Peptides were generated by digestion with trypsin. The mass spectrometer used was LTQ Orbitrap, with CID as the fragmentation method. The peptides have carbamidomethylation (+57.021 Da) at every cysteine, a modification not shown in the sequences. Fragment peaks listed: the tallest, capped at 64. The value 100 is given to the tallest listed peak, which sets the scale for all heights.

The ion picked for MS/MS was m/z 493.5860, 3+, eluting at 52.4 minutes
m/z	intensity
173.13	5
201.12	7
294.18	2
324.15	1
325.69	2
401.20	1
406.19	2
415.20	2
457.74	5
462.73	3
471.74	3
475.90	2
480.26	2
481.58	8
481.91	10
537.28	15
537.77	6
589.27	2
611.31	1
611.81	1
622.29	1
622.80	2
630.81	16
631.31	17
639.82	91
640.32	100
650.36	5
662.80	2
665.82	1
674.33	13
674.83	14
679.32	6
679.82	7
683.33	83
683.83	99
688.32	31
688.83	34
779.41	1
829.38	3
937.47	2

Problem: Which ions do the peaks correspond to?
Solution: 294.18 [y2]; 480.26 [y3]; 537.28 [y4]; 650.36 [y5]; 325.69 [y5 2+]; 779.41 [y6]; 937.47 [y8]; 537.77 [y9 2+]; 611.31 [y10 2+]; 639.82 [y11 2+]; 683.33 [y12 2+]; 201.12 [b2]; 829.38 [b8]; 415.20 [b8 2+]; 471.74 [b9 2+]; 630.81 [y11-H2O 2+]; 674.33 [y12-H2O 2+]; 406.19 [b8-H2O 2+]; 462.73 [b9-H2O 2+]; 173.13 [a2]; 611.81 [y10 2+ M+1]; 631.31 [y11-H2O 2+ M+1]; 640.32 [y11 2+ M+1]; 674.83 [y12-H2O 2+ M+1]; 683.83 [y12 2+ M+1]

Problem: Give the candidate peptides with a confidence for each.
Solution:
1) LSGFHGTELGWFK - very high

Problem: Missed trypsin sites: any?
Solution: Missed cleavages: none.

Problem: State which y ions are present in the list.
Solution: y2, y3, y4, y5, y6, y8, y9, y10, y11 and y12.

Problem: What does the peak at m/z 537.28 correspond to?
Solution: m/z 537.28 is labelled y4, which refers to the last 4 residues (GWFK), charge 1+.

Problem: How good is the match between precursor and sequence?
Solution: Since the calculated m/z is 493.5857, the error works out to +0.5 ppm.